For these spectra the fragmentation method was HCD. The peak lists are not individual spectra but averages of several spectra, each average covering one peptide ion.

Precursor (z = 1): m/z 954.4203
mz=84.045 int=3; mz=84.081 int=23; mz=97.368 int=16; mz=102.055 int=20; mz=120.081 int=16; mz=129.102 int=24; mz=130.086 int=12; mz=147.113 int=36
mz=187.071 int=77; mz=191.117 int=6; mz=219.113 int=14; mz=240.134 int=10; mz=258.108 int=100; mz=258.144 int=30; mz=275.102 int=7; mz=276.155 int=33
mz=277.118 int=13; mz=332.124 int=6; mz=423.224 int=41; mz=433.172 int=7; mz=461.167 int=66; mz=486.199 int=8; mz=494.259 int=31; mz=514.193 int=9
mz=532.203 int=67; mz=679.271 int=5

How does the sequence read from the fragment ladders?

For the precursor at m/z 954.4203 in charge state 1+, the neutral mass is 953.413 Da.

y series, C-terminal end first, starting from the mass of water plus a proton (19.018):
y1 147.113: +128.095 = K
y2 276.155: +129.042 = E
y3 423.224: +147.069 = F
y4 494.259: +71.035 = A
From the last y ion to the whole peptide (MH+): 460.16 = an unresolved gap

b ladder (N-terminus first), start = proton (1.007):
b 275.102: +274.095 = an unresolved gap
b 332.124: +57.022 = G
b 461.167: +129.043 = E
b 532.203: +71.036 = A
b 679.271: +147.068 = F
From: last b ion; to: whole peptide (MH+ - H2O); difference: 257.14 = tentatively E + K, or R + T, order unknown

The steps fix <gap 274.095>GEAFEK, where a mass stands for residues that they leave open.

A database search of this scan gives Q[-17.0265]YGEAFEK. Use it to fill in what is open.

Gap 274.095 -> Q[-17.0265]Y (274.095)
Its calculated mass is 953.413 Da, and the precursor gives 953.413.

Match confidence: 99%
Marked peaks: 147.113 y1 | 276.155 y2 | 423.224 y3 | 494.259 y4 | 275.102 b2 | 332.124 b3 | 461.167 b4 | 532.203 b5 | 679.271 b6 | 129.102 y1-H2O | 258.144 y2-H2O | 514.193 b5-H2O | 84.045 a1 | 433.172 a4 | 187.071 internal-GE | 191.117 internal-AF-CO | 219.113 internal-AF | 258.108 internal-GEA | 277.118 internal-FE | 84.081 immonium K-NH3 | 102.055 immonium E | 120.081 immonium F